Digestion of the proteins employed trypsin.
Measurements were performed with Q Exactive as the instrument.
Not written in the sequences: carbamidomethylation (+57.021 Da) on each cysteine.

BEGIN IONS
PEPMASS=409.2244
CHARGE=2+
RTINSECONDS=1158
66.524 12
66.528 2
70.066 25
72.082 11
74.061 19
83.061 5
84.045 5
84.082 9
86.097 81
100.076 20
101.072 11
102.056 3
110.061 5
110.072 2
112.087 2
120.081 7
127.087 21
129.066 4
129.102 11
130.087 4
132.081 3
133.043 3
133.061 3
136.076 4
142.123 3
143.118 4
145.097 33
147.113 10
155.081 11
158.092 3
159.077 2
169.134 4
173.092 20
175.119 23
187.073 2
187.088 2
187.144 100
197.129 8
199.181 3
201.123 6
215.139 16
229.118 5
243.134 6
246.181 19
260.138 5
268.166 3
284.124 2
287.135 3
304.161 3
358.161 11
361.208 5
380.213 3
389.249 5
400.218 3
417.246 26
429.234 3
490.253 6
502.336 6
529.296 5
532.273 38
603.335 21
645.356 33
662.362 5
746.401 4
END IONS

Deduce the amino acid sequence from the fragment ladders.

Precursor neutral mass is 816.434 Da (m/z 409.2244, charge state 2+).

From the C-terminus, the y series, with water plus one proton (19.018) as its origin:
y1 175.119: +156.101 = R
y2 304.161: +129.042 = E
y3 417.246: +113.085 = L/I
y4 532.273: +115.027 = D
y5 645.356: +113.083 = L/I
y6 746.401: +101.045 = T
Subtract the last y ion from the whole peptide (MH+): 71.04 = A

Spectrum assigned to ATLDLER (calc. 816.434 Da). Note that the steps do not separate L from I.

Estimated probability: 99%
Peak assignments: [(175.119, "y1"), (304.161, "y2"), (417.246, "y3"), (532.273, "y4"), (645.356, "y5"), (746.401, "y6"), (173.092, "b2"), (158.092, "y1-17"), (287.135, "y2-17"), (155.081, "b2-18"), (268.166, "b3-18"), (145.097, "a2"), (400.218, "parent-18(2+)"), (358.161, "DLE internal"), (74.061, "imm T"), (84.045, "imm E-18"), (86.097, "imm L/I"), (102.056, "imm E"), (112.087, "imm R-17")]